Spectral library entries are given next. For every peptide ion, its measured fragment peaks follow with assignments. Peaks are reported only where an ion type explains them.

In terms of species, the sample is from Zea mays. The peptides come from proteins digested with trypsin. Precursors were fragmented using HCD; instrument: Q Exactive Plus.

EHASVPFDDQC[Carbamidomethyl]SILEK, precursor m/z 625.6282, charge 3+
101.072: 10 = imm. Q
110.072: 9 = imm. H
120.081: 39 = imm. F
129.103: 17 = y1-H2O
130.087: 22 = y1-NH3
133.044: 10 = imm. C(cam)
147.113: 35 = y1
201.124: 5 = int SI
203.067: 4 = int DD-CO
209.104: 5 = int HA
215.139: 5 = int LE-CO
217.135: 19 = int PF-CO
231.063: 9 = int DD
243.135: 5 = int LE
244.096: 10 = int DQ
245.130: 9 = int PF
249.099: 19 = b2-H2O
258.146: 27 = y2-H2O
267.110: 33 = b2
276.156: 26 = y2
311.156: 10 = b6(2+)
320.138: 11 = b3-H2O
338.147: 28 = b3
359.116: 6 = int DDQ
360.157: 42 = int PFD
389.240: 40 = y3
407.169: 40 = b4-H2O
425.179: 20 = b4
430.223: 5 = y7-H2O(2+)
475.185: 22 = int PFDD
488.228: 22 = y8-NH3(2+)
496.254: 15 = a5
502.322: 11 = y4
506.238: 100 = b5-H2O
524.248: 79 = b5
589.357: 32 = y5
621.303: 10 = b6
749.389: 50 = y6
768.367: 5 = b7
860.425: 21 = y7-NH3
877.451: 12 = y7
883.395: 6 = b8
992.471: 17 = y8
998.424: 4 = b9
1090.474: 5 = y9-NH3
1107.505: 19 = y9
Reliability: very high, 99%

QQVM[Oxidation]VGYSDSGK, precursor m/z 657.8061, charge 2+
101.072: 16 = a1
129.103: 51 = y1-H2O
130.087: 11 = y1-NH3
136.076: 18 = imm. Y
147.113: 21 = y1
157.098: 51 = int VG
186.125: 9 = y2-H2O
204.135: 28 = y2
219.117: 12 = int VM[Oxidation]-CO
239.115: 32 = b2-H2O
240.098: 42 = b2-NH3
247.112: 18 = int VM[Oxidation]
257.125: 21 = b2
291.167: 58 = y3
338.184: 13 = b3-H2O
339.168: 60 = b3-NH3
356.197: 7 = b3
406.195: 15 = y4
485.221: 10 = b4-H2O
486.204: 29 = b4-NH3
493.225: 28 = y5
648.801: 42 = prec-H2O(2+)
713.314: 100 = y7
812.383: 49 = y8
895.418: 25 = y9-CH4SO
896.435: 8 = y9-CH4SO M+1
959.418: 23 = y9
994.489: 22 = y10-CH4SO
1058.484: 16 = y10
1059.503: 8 = y10 M+1
Reliability: very high, 99%

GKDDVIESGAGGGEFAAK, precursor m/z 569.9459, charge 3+
102.056: 55 = imm. E
120.081: 64 = imm. F
129.103: 100 = y1-H2O
130.087: 21 = y1-NH3
147.114: 48 = y1
169.098: 36 = b2-NH3
186.125: 19 = b2
218.151: 19 = y2
289.187: 17 = y3
330.132: 17 = int DDV
379.200: 23 = b7(2+)
436.256: 15 = y4
508.240: 28 = y16(3+)
515.248: 27 = b5
622.316: 22 = y6
628.329: 15 = b6
679.343: 31 = y7
736.364: 82 = y8
807.405: 21 = y9
901.430: 11 = b9
Reliability: very high, 99%

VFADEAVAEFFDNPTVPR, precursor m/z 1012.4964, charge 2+
102.056: 12 = imm. E
120.082: 87 = imm. F
159.077: 7 = int AD-CO
175.120: 14 = y1
184.109: 8 = int NP-CO
187.072: 12 = int AD
201.088: 12 = int EA
212.104: 38 = int NP
219.150: 28 = a2
245.078: 10 = int DE
247.145: 28 = b2
255.146: 7 = y2-NH3
272.173: 100 = y2
300.156: 12 = int EAV
316.115: 29 = int ADE
318.182: 10 = b3
334.141: 16 = int FAD
371.241: 9 = y3
387.150: 16 = int ADEA
415.186: 11 = int DEAV
433.210: 11 = b4
463.183: 11 = int FADE
562.255: 8 = b5
569.345: 35 = y5
605.290: 9 = a6
615.275: 9 = b6-H2O
633.291: 24 = b6
683.389: 62 = y6
732.359: 7 = b7
798.415: 17 = y7
945.483: 25 = y8
1092.555: 43 = y9
1221.595: 36 = y10
1292.636: 77 = y11
1391.705: 28 = y12
1462.728: 18 = y13
Reliability: very high, 99%

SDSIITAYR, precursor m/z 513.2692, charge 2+
112.088: 23 = imm. R-NH3
136.076: 90 = imm. Y
158.094: 11 = y1-NH3
175.073: 18 = a2
175.120: 64 = y1
203.068: 31 = b2
272.087: 28 = b3-H2O
290.099: 28 = b3
385.172: 13 = b4-H2O
409.227: 15 = y3
510.271: 63 = y4
623.355: 100 = y5
736.437: 14 = y6
823.467: 24 = y7
824.458: 15 = y7 M+1
Reliability: very high, 99%